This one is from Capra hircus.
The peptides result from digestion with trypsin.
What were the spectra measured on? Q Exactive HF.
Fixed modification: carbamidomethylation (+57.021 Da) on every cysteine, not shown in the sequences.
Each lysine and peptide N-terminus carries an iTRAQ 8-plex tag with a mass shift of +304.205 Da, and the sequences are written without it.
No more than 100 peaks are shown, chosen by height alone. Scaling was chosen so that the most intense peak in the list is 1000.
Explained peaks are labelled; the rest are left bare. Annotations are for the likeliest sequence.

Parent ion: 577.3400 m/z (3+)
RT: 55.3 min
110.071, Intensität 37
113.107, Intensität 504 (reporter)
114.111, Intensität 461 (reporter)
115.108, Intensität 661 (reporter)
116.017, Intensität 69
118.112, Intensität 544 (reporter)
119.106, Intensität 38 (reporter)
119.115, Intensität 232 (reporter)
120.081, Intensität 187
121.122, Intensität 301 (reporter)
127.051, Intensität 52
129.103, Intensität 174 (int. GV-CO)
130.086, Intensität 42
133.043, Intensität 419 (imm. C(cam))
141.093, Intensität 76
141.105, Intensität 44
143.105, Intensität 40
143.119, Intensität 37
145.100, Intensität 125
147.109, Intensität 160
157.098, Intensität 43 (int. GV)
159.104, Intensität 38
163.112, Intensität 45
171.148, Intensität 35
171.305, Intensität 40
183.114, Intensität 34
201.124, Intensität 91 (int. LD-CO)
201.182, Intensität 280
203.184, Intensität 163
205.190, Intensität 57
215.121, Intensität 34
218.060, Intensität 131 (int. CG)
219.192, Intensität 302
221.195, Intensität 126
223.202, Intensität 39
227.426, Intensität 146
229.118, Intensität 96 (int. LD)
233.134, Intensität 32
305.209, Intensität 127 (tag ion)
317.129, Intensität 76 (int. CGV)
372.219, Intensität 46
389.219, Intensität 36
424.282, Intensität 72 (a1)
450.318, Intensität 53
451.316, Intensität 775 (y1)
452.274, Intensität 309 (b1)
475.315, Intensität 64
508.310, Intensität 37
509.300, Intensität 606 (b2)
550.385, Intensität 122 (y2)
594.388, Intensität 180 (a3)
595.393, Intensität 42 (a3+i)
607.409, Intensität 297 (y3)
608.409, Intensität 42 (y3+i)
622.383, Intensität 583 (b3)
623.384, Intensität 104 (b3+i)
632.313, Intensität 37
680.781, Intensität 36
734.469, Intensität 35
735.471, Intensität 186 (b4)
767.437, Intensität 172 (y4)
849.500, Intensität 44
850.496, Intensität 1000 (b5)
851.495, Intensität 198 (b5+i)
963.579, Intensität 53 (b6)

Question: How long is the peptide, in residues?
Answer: It contains 10 residues.

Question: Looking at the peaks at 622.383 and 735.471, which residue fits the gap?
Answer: They sit 113.088 apart, and that matches leucine or isoleucine (L/I) (residue mass 113.084).

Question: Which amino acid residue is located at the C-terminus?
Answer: That is lysine (K).

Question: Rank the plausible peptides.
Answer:
1. FGLLDICGVK (prob. 99%)

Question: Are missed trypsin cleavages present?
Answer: Zero missed sites.